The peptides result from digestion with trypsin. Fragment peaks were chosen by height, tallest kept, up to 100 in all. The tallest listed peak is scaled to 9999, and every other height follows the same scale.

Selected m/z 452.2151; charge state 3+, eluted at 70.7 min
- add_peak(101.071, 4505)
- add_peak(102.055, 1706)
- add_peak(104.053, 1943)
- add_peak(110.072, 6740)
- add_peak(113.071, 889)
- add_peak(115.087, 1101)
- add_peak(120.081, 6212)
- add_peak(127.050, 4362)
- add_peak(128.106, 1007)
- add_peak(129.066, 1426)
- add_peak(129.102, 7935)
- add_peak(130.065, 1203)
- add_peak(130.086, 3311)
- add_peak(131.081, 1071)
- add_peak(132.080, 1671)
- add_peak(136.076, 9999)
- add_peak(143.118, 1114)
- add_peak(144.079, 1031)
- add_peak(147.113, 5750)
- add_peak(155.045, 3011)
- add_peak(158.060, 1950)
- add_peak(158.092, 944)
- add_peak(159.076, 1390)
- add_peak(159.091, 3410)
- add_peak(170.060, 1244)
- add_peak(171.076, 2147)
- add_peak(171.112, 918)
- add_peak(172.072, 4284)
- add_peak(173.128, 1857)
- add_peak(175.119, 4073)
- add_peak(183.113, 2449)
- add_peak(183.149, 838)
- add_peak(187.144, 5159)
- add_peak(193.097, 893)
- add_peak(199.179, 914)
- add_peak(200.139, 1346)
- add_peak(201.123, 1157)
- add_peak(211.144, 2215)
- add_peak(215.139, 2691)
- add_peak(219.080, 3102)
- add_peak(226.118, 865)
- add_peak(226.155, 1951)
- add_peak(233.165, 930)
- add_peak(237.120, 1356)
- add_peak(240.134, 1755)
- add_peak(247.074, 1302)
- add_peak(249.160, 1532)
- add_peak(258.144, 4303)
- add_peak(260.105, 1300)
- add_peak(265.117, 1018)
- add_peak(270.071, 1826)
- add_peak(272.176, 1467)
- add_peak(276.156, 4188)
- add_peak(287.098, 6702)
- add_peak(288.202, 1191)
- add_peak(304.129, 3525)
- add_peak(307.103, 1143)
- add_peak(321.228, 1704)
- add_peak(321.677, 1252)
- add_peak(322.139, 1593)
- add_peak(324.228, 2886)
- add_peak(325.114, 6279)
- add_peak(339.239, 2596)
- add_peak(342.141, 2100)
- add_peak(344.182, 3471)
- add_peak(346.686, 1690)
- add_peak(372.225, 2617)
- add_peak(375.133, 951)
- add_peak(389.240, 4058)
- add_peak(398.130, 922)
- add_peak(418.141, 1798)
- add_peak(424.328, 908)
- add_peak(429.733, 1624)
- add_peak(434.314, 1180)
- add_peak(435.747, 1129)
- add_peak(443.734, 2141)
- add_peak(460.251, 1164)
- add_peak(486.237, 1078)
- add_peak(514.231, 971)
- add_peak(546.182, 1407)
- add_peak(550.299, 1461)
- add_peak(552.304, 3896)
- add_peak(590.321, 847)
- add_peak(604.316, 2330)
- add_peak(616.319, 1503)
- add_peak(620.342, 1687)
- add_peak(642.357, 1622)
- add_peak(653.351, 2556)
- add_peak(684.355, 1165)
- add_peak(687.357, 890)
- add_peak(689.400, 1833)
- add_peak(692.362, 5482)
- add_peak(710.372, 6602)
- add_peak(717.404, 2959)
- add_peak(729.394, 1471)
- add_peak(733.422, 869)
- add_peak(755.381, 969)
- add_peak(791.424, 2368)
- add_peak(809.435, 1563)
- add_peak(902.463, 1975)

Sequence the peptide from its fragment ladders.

The precursor's neutral mass is 1353.623 Da, given m/z 452.2151 and charge 3+.

y fragments, read from the C-terminus, starting with one water and one proton (19.018):
y1 147.113: +128.095 = K
y2 276.156: +129.043 = E
y3 389.240: +113.084 = L/I
y4 552.304: +163.064 = Y
y5 653.351: +101.047 = T
y6 710.372: +57.021 = G
y7 809.435: +99.063 = V
End of the y ladder to MH+: 545.20 = a gap, not read here

The b ladder begins at 1.007 (a proton) and is read from the N-terminus:
b2 172.072: +171.065 = perhaps G + N (order unknown)
b3 287.098: +115.026 = D
b4 418.141: +131.043 = M

b 418.141 plus y 809.435 differs from the neutral mass plus two protons by 128.06 = Q

Combined: [gap 171.065]DMQVGTYLEK. These steps give only the mass of each gap. L is written for L/I.

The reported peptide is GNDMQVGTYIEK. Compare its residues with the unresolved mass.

Gap 171.065 -> GN (171.064)
Whole peptide: calculated 1353.623 Da, measured 1353.623.

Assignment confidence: 0.99
Peak assignments:
* 101.071 = Imm-Q
* 102.055 = Imm-E
* 104.053 = Imm-M
* 129.102 = y1-H2O+
* 130.086 = y1-NH3+
* 136.076 = Imm-Y
* 144.079 = a2+
* 147.113 = y1+
* 155.045 = b2-NH3+
* 172.072 = b2+
* 258.144 = y2-H2O+
* 270.071 = b3-NH3+
* 276.156 = y2+
* 287.098 = b3+
* 304.129 = internal GTY-H2O
* 322.139 = internal GTY
* 346.686 = y6-H2O++
* 375.133 = internal DMQ
* 389.240 = y3+
* 418.141 = b4+
* 460.251 = y8-H2O++
* 552.304 = y4+
* 653.351 = y5+
* 692.362 = y6-H2O+
* 710.372 = y6+
* 791.424 = y7-H2O+
* 809.435 = y7+